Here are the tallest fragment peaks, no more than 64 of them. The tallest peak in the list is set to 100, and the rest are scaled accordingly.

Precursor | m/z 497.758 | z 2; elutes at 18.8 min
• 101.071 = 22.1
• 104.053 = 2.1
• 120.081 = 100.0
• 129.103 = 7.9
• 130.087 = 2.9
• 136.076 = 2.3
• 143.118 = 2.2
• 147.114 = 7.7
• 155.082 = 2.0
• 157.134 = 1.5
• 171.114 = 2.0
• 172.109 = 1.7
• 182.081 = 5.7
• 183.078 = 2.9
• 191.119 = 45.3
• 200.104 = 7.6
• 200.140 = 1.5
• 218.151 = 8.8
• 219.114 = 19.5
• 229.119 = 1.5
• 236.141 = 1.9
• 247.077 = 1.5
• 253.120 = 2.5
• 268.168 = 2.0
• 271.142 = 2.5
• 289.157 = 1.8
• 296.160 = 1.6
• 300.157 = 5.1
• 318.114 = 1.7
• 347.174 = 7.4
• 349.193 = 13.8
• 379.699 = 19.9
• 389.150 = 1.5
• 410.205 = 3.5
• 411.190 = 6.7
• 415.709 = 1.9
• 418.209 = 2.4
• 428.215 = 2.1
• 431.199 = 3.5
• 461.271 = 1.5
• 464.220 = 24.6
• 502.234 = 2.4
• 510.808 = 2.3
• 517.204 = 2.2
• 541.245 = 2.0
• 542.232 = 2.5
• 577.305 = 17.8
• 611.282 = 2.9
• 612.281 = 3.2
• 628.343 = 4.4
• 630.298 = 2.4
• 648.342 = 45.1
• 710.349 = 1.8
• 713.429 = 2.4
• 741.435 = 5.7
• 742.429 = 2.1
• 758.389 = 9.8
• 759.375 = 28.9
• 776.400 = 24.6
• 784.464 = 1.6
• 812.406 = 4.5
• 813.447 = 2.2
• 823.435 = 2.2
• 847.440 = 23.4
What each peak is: 101.071 Q immonium, 104.053 M immonium, 120.081 F immonium, 129.103 y1-H2O, 130.087 y1-NH3, 147.114 y1, 172.109 internal AQ-CO, 191.119 a2, 200.104 internal AQ, 200.140 y2-H2O, 218.151 y2, 219.114 b2, 229.119 internal ID, 247.077 internal DM, 271.142 internal AQA, 289.157 y5^2, 300.157 internal AID, 318.114 internal DMA, 347.174 b3, 349.193 y3, 379.699 y7-H2O^2, 415.709 y8-NH3^2, 418.209 b4, 428.215 internal QAID, 431.199 internal AIDM, 464.220 y4, 577.305 y5, 648.342 y6, 758.389 y7-H2O, 759.375 y7-NH3, 776.400 y7, 847.440 y8
Possible identities:
#1 FAQAIDMAK (prob. 0.99)
Modified residues: none
Elemental formula: C44H71N11O13S
Calculated mass: 993.4954 Da
Explained intensity: 84%
Bond coverage: 8 of 8
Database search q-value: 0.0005
From protein: Acetyl-CoA carboxylase, carboxyltransferase component (SAMN02745219_00002, A0A1M6A4P3)
Observed mass: 993.501 Da
Order not shown by the fragments: none

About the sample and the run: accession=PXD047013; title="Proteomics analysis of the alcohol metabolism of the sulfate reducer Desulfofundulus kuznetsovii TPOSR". Sample origin: Desulfofundulus sp. TPOSR. Sample conditions: strain: TPOSR (DSM 110707); genome: GCF_011393055.1; material: cells; time: mid-exponential phase. Protein digestion was performed with trypsin. MS2 spectra: HCD, acquired on Orbitrap Exploris 480.